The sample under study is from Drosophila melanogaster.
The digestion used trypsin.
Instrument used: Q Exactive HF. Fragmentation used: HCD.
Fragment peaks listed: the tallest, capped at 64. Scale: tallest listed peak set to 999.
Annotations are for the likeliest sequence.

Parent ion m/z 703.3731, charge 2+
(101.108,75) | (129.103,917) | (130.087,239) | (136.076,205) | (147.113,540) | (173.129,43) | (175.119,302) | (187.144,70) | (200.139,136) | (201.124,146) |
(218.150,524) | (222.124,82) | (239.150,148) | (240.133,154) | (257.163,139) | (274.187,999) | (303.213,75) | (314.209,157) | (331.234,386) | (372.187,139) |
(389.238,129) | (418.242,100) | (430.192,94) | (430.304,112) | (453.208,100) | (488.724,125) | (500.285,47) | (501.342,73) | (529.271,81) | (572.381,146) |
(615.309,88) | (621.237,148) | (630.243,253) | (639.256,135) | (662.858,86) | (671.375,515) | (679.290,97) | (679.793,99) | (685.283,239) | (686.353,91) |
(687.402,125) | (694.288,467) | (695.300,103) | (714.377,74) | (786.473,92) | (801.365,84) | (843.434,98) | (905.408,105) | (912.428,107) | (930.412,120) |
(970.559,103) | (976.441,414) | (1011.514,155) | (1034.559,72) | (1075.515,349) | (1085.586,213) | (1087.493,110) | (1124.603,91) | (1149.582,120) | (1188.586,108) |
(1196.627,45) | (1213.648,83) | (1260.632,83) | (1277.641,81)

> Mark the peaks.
{"147.113": "y1 +K", "218.150": "y2 +A", "331.234": "y3 +L", "430.304": "y4 +V", "501.342": "y5 +A", "572.381": "y6 +A", "687.402": "y7 +D", "786.473": "y8 +V", "1034.559": "y10 +TM[Oxidation]", "1149.582": "y11 +D", "1277.641": "y12 +Q", "257.163": "b2 +KQ", "372.187": "b3 +D", "905.408": "b8", "453.208": "b8++", "976.441": "b9 +A", "488.724": "b9++", "1075.515": "b10 +V", "1188.586": "b11 +L", "129.103": "y1-H2O", "130.087": "y1-NH3", "200.139": "y2-H2O", "201.124": "y2-NH3", "314.209": "y3-NH3", "970.559": "y10-CH4SO", "1085.586": "y11-CH4SO", "1213.648": "y12-CH4SO", "1260.632": "y12-NH3", "239.150": "b2-H2O", "240.133": "b2-NH3", "1011.514": "b10-CH4SO", "1124.603": "b11-CH4SO", "101.108": "a1", "671.375": "parent-CH4SO++"}

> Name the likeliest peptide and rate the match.
KQDTM[Oxidation]VDAAVLAK
Confidence: confident, 99%

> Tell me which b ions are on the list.
b2, b3, b8, b9, b10 and b11.

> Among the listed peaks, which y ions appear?
y1, y2, y3, y4, y5, y6, y7, y8, y10, y11 and y12.

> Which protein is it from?
IP18368p (A2VEU1), residues 5 to 17; number of other genes with the same peptide: 1.

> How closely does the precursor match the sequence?
Calculated m/z: 703.3714; error: +2.4 ppm.